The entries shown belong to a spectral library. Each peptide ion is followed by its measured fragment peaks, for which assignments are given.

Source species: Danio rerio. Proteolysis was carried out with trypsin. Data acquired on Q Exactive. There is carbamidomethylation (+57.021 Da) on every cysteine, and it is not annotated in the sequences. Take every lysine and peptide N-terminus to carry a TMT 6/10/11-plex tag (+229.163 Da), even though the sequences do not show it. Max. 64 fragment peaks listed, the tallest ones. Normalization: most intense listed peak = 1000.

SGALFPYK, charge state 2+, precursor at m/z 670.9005
<230.171, 1000> = cleaved tag
<445.261, 932> = b3
<558.346, 873> = b4
<636.392, 837> = y3
<705.416, 479> = b5
<530.353, 356> = a4
<376.277, 208> = y1
<545.293, 206>
<520.330, 184>
<159.092, 164>
<677.421, 138> = a5
<518.267, 136>
<170.061, 131>
<783.461, 128> = y4
<1098.502, 124>
<359.213, 124>
<417.267, 121> = a3
<110.072, 120>
<141.942, 111>
<146.822, 105>
Conf.: confident